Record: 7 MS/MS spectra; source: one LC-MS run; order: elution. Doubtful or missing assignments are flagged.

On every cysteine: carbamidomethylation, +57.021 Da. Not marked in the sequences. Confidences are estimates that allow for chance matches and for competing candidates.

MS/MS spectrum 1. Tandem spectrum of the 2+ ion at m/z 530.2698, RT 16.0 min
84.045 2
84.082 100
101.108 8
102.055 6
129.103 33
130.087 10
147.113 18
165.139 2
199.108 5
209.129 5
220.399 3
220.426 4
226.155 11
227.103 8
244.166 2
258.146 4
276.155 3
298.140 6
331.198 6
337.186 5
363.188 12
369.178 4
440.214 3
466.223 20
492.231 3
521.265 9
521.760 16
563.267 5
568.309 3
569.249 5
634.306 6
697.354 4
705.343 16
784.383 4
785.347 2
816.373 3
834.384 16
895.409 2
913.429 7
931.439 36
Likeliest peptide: KPEAAAESEK, probability 0.99
Calculated monoisotopic mass: 1058.5244 Da
Share of listed intensity explained: 94%
Bond coverage: 9 of 9
Precursor neutral mass: 1058.525 Da
Peaks accounted for:
84.05 → immonium E-H2O
84.08 → immonium K-NH3
101.11 → a1
102.06 → immonium E
129.10 → y1-H2O
130.09 → y1-NH3
147.11 → y1
199.11 → int(PE-CO)
209.13 → b2-NH3
226.16 → b2
227.10 → int(PE)
258.15 → y2-H2O
276.16 → y2
298.14 → int(PEA)
337.19 → b3-H2O
363.19 → y3
369.18 → int(PEAA)
440.21 → int(PEAAA)
466.22 → y9 2+
492.23 → y4
521.27 → parent-H2O 2+
521.76 → parent-NH3 2+
563.27 → y5
568.31 → b6
634.31 → y6
697.35 → b7
705.34 → y7
784.38 → b8
816.37 → y8-H2O
834.38 → y8
895.41 → b9-H2O
913.43 → b9
931.44 → y9

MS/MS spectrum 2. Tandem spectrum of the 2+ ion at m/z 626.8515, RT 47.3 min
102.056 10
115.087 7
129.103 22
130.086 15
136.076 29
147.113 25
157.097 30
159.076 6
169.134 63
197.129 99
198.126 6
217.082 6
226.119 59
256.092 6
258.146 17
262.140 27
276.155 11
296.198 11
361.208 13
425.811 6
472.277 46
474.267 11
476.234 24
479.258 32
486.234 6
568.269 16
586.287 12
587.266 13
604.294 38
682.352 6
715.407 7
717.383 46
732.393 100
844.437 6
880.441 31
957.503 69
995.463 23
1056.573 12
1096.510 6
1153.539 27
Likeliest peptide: VPVPQPYPVEK, probability 0.99
Calculated monoisotopic mass: 1251.6863 Da
Share of listed intensity explained: 64%
Bond coverage: 6 of 10
Precursor neutral mass: 1251.688 Da
Peaks accounted for:
102.06 → immonium E
129.10 → y1-H2O
130.09 → y1-NH3
136.08 → immonium Y
147.11 → y1
169.13 → a2
197.13 → b2
226.12 → int(PQ)
258.15 → y2-H2O
276.16 → y2
296.20 → b3
472.28 → y4
479.26 → y8 2+
486.23 → int(PQPY)
586.29 → int(PYPVE)
682.35 → int(PVPQPY)
732.39 → y6
957.50 → y8
1056.57 → y9
Further peaks fit a co-eluting peptide: VGTDYIQDVDK, 2+, precursor 626.81. Ions: b2 157.10, y2 262.14, y3 361.21, y4 476.23, y5 604.29, y6 717.38, y7 880.44, y8 995.46, y9 1096.51, y10 1153.54

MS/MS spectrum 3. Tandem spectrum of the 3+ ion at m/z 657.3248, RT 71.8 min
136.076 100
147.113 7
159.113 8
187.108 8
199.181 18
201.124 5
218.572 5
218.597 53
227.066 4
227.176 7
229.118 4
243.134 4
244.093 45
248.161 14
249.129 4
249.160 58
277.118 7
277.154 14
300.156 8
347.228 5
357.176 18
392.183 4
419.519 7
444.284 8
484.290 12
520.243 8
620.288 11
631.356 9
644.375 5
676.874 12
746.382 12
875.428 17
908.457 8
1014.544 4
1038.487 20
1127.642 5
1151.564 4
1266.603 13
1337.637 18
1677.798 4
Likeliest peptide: YLDQIADLYEDFHVTK, probability 0.99
Calculated monoisotopic mass: 1968.9469 Da
Share of listed intensity explained: 69%
Bond coverage: 14 of 15
Precursor neutral mass: 1968.953 Da
Peaks accounted for:
136.08 → immonium Y
147.11 → y1
201.12 → int(VT)
229.12 → int(LD)
244.09 → int(DQ)
248.16 → y2
249.16 → a2
277.15 → b2
300.16 → int(IAD)
347.23 → y3
357.18 → int(LDQ)
392.18 → b3
484.29 → y4
520.24 → b4
631.36 → y5
746.38 → y6
875.43 → y7
1038.49 → y8
1151.56 → y9
1266.60 → y10
1337.64 → y11

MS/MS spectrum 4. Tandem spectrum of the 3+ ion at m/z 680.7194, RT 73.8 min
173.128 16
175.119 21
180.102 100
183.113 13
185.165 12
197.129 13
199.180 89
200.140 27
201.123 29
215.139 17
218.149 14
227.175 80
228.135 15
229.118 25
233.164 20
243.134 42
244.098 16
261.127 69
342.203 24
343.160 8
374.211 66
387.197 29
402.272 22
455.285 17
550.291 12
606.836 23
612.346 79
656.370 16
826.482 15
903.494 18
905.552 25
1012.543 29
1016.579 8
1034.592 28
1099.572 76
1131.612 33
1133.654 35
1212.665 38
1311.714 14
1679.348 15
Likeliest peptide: LM(ox)LLLEVISGETLPKPDR, probability 0.99
Calculated monoisotopic mass: 2039.1337 Da
Share of listed intensity explained: 43%
Bond coverage: 10 of 17
Precursor neutral mass: 2039.136 Da
Peaks accounted for:
175.12 → y1
197.13 → b2-CH4SO
261.13 → b2
342.20 → int(LEV)
374.21 → b3
387.20 → y3
455.29 → int(LLEV)
550.29 → y10 2+
606.84 → y11 2+
612.35 → y5
656.37 → y12 2+
826.48 → y7
1012.54 → y9
1099.57 → y10
1212.67 → y11
1311.71 → y12

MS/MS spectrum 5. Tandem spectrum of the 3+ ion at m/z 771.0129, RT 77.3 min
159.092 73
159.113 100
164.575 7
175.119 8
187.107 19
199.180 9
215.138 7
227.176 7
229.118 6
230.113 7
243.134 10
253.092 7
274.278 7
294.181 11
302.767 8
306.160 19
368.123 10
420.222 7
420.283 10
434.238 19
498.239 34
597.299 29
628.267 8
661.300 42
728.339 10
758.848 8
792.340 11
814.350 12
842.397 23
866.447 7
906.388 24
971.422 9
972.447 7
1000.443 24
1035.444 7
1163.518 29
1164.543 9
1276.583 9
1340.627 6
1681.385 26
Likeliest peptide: SVWFLDHDYLENMYGM(ox)FK, probability 0.99
Calculated monoisotopic mass: 2310.0126 Da
Share of listed intensity explained: 70%
Bond coverage: 9 of 17
Precursor neutral mass: 2310.017 Da
Peaks accounted for:
159.09 → immonium W
159.11 → a2
187.11 → b2
215.14 → int(LE-CO)
229.12 → int(LD)
243.13 → int(LE)
253.09 → int(DH)
294.18 → y2
434.24 → y4-CH4SO
498.24 → y4
597.30 → y5-CH4SO
661.30 → y5
728.34 → y6-CH4SO
792.34 → y6
906.39 → y7
971.42 → y8-CH4SO
1000.44 → b8
1035.44 → y8
1163.52 → b9
1276.58 → b10

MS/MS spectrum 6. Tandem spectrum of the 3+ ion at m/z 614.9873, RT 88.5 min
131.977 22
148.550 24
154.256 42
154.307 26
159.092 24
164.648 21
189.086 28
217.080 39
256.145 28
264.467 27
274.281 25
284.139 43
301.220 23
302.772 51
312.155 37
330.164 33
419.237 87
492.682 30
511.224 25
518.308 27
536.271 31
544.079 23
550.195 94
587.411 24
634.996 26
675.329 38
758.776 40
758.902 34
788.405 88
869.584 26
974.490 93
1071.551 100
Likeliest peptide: SELDTLIPWLEEELR, probability 0.90
Calculated monoisotopic mass: 1841.9411 Da
Share of listed intensity explained: 40%
Bond coverage: 6 of 14
Precursor neutral mass: 1841.940 Da
Peaks accounted for:
159.09 → immonium W
189.09 → a2
217.08 → b2
312.16 → b3-H2O
330.16 → b3
536.27 → y8 2+
675.33 → y5
788.41 → y6
974.49 → y7
1071.55 → y8

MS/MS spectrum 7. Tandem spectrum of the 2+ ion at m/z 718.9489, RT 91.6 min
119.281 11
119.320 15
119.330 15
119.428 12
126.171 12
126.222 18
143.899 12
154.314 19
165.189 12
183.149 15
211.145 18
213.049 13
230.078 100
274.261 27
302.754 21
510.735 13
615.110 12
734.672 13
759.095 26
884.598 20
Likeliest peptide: DNLPIIIWLIVK, probability 0.60 / other, probability 0.40
Precursor neutral mass: 1435.883 Da
Peaks accounted for:
213.05 → b2-NH3
230.08 → b2
884.60 → y7

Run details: In terms of species, the sample is from Drosophila melanogaster. Protein cleavage by trypsin. These are HCD spectra acquired on Q Exactive HF.